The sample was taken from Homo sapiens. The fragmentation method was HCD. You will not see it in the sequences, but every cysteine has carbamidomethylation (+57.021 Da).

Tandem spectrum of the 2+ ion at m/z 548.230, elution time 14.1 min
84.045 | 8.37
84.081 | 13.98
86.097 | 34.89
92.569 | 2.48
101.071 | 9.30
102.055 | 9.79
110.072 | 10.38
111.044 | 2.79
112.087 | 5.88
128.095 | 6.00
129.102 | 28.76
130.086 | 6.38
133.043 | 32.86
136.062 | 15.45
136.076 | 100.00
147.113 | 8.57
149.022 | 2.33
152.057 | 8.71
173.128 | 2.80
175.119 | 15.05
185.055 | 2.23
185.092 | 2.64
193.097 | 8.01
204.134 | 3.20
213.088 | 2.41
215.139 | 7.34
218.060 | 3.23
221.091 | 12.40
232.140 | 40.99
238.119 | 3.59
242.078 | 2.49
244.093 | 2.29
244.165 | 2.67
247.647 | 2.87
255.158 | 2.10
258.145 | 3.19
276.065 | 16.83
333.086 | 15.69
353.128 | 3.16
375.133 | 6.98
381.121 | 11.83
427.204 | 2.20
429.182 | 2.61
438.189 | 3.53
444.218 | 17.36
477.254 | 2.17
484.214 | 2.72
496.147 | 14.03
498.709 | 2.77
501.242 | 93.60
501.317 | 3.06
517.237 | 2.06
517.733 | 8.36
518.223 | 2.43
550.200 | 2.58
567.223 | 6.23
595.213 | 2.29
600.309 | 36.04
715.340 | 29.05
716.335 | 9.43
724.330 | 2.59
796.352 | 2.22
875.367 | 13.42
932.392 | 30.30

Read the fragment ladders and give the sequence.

The precursor at m/z 548.230, charge 2+, has a neutral mass of 1094.445 Da.

Take water plus a proton (19.018) as the start and read the y series from the C-terminus:
y1 175.119: +156.101 = R
y2 232.140: +57.021 = G
y4 444.218: +212.078 = a gap that could be D + P
y5 501.242: +57.024 = G
y6 600.309: +99.067 = V
y7 715.340: +115.031 = D
y8 875.367: +160.027 = C(+57.02)
y9 932.392: +57.025 = G
Intact peptide (MH+) less the final y ion: 163.06 = Y

b ladder (N-terminus first), start = proton (1.007):
b2 221.091: +220.084 = a gap that could be G + Y
b3 381.121: +160.030 = C(+57.02)
b4 496.147: +115.026 = D
b5 595.213: +99.066 = V

These steps get as far as YGCDVG<gap 212.078>GR, leaving the gaps open.

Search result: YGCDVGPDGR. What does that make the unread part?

PD accounts for the 212.078 gap (calc. 212.080).
The whole peptide comes to 1094.445 Da, against 1094.445 measured.

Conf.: 0.99
Peak assignments: 112.087 -> imm R-NH3; 133.043 -> imm C(cam); 136.076 -> imm Y; 175.119 -> y1; 185.092 -> int. PD-CO; 193.097 -> a2; 213.088 -> int. PD; 218.060 -> int. GC; 221.091 -> b2; 232.140 -> y2; 276.065 -> int. CD; 333.086 -> int. GCD; 353.128 -> a3; 375.133 -> int. CDV; 381.121 -> b3; 429.182 -> y8-H2O(2+); 438.189 -> y8(2+); 444.218 -> y4; 484.214 -> y5-NH3; 496.147 -> b4; 501.242 -> y5; 567.223 -> a5; 595.213 -> b5; 600.309 -> y6; 715.340 -> y7; 875.367 -> y8; 932.392 -> y9